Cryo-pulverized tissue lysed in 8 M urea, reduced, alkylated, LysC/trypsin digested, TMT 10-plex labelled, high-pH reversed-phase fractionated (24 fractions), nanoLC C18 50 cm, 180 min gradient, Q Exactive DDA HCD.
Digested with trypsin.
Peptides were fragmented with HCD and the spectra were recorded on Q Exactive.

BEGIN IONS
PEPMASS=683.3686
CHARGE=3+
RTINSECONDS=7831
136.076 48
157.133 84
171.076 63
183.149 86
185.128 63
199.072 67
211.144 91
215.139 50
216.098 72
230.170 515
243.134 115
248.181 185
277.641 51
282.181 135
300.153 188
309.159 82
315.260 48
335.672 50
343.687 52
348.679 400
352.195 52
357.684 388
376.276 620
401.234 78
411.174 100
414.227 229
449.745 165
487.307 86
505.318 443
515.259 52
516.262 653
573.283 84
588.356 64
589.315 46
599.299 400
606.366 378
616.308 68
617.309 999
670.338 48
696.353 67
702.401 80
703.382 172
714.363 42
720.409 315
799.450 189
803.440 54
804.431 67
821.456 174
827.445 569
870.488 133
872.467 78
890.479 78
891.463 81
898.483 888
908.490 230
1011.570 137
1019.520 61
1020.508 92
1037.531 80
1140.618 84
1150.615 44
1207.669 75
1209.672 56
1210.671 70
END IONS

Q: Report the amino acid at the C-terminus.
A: Residue: lysine (K).

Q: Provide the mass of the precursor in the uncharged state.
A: 2047.084 Da [(m/z − 1.00728) × 3].

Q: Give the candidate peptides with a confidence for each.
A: [TMT6plex]-GNDTPLALESTNTEK[TMT6plex] (0.99)

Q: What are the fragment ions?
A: 376.28 is y1, 505.32 is y2, 606.37 is y3, 720.41 is y4, 821.46 is y5, 908.49 is y6, 1037.53 is y7, 1150.62 is y8, 401.23 is b2, 516.26 is b3, 617.31 is b4, 714.36 is b5, 827.45 is b6, 898.48 is b7, 1011.57 is b8, 1140.62 is b9, 487.31 is y2-H2O, 588.36 is y3-H2O, 702.40 is y4-H2O, 703.38 is y4-NH3, 352.20 is y4-NH3++, 803.44 is y5-H2O, 804.43 is y5-NH3, 890.48 is y6-H2O, 891.46 is y6-NH3, 1019.52 is y7-H2O, 1020.51 is y7-NH3, 599.30 is b4-H2O, 696.35 is b5-H2O, 589.32 is a4, 799.45 is a6, 870.49 is a7, 157.13 is internal LA-CO, 183.15 is internal PL-CO, 185.13 is internal LA, 211.14 is internal PL, 215.14 is internal LE-CO, 216.10 is internal TN, 243.13 is internal LE, 282.18 is internal PLA, 230.17 is tag ion

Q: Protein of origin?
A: E3 ubiquitin-protein ligase HUWE1 (HUWE1, Q7Z6Z7), residues 1719 to 1733.

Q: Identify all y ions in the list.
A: y1, y2, y3, y4, y5, y6, y7 and y8.

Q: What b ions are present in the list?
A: b2, b3, b4, b5, b6, b7, b8 and b9.